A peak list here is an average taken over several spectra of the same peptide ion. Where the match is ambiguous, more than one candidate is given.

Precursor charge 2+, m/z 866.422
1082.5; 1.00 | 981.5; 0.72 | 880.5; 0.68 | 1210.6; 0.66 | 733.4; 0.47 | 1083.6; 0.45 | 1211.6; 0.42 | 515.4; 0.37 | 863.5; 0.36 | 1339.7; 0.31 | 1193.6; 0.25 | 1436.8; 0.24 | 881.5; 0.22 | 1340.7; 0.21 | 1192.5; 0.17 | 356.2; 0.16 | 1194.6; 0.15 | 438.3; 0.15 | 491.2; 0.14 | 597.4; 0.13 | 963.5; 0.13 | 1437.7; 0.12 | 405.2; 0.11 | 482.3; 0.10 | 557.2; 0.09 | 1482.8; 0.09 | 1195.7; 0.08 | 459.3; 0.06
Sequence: Q(-17.03)AIPEQTTFEQMVAR [almost certain]
Elemental formula: C75H118N20O25S
Theoretical neutral mass: 1730.8298 Da
Species: Escherichia coli
Residues the ladder does not order: Q1-I3, E10-R15
Peaks accounted for:
1082.5; 1.00 y9 | 981.5; 0.72 y8 | 880.5; 0.68 y7 | 1210.6; 0.66 y10 | 733.4; 0.47 y6 | 1083.6; 0.45 y9+i | 1211.6; 0.42 y10+i | 515.4; 0.37 n/a | 863.5; 0.36 y7-17 | 1339.7; 0.31 y11 | 1193.6; 0.25 y10-17 | 1436.8; 0.24 y12 | 881.5; 0.22 y7+i | 1340.7; 0.21 y11+i | 1192.5; 0.17 y10-18 | 356.2; 0.16 n/a | 1194.6; 0.15 y10-17+i | 438.3; 0.15 n/a | 491.2; 0.14 y8^2 | 597.4; 0.13 n/a | 963.5; 0.13 y8-18 | 1437.7; 0.12 y12+i | 405.2; 0.11 n/a | 482.3; 0.10 y8-18^2 | 557.2; 0.09 n/a | 1482.8; 0.09 n/a | 1195.7; 0.08 n/a | 459.3; 0.06 y4-17

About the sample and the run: The specimen is from Escherichia coli. Tandem mass spectra were obtained by HCD. Fragment m/z values are accurate only to about 0.5.